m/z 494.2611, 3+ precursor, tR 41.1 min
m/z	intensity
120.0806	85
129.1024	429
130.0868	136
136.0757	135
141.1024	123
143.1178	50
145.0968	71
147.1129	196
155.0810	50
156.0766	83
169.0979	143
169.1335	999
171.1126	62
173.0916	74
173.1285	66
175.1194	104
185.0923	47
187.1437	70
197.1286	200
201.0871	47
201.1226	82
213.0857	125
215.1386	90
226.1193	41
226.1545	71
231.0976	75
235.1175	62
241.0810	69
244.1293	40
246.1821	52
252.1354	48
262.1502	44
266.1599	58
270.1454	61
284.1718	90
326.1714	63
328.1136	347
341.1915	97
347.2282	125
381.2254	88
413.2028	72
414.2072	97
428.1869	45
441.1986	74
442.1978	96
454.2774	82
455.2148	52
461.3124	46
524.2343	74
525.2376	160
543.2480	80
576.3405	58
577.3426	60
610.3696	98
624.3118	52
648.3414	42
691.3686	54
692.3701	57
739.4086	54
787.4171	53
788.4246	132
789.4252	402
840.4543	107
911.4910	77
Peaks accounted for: y1-18 = 129.1024, y1 = 147.1129, y1-17 = 130.0868, y8 = 840.4543, y6 = 610.3696, y3 = 341.1915, y2 = 284.1718, y4 = 454.2774, y9 = 911.4910, a2 = 231.0976, b2-18 = 241.0810, y2-18 = 266.1599, y7 = 739.4086, b4-18 = 455.2148
Putative IDs:
1) EEITPATEGVLGHK 0.99
Calculated mass: 1479.7569 Da
Error: +3.1 ppm
Bond coverage: 8 of 13
Order not shown by the fragments: E1-P5, G9-V10

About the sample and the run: Sample details: material: conidial surface peptides (trypsin shaving); medium: potato dextrose agar. The proteins had been digested by trypsin. Spectrometer: Q Exactive HF.